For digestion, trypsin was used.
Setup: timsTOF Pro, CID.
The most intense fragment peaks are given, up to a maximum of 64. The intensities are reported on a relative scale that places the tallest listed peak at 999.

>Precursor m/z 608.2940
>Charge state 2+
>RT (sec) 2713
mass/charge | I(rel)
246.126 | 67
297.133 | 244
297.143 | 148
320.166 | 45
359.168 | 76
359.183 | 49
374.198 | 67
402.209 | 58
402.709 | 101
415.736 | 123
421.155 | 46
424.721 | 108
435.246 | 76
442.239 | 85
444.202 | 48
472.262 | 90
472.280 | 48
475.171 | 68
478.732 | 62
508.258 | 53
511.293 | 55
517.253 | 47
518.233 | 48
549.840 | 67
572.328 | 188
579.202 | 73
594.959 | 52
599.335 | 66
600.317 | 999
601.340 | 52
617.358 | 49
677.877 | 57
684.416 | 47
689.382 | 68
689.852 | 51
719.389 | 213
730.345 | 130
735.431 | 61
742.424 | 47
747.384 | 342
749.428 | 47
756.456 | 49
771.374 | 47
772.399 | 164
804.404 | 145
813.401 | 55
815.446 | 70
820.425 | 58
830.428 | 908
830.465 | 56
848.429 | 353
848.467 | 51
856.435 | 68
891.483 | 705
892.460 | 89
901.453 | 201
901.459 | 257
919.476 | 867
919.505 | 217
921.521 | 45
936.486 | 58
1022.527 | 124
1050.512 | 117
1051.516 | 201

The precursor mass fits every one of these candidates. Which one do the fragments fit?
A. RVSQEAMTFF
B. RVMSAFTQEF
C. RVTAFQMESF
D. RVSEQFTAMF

RVSEQFTAMF (D). Matches (b and y ions) = 2 for A, 1 for B, 1 for C and 7 for D.

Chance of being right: 0.98
Peaks accounted for: 297.133 y2 | 320.166 internal-FTA | 374.198 b6++ | 424.721 b7++ | 472.262 b4 | 517.253 b9-NH3++ | 600.317 b5 | 719.389 a6 | 747.384 b6 | 830.428 b7-H2O | 848.429 b7 | 891.483 a8 | 901.453 b8-H2O | 919.476 b8 | 1050.512 b9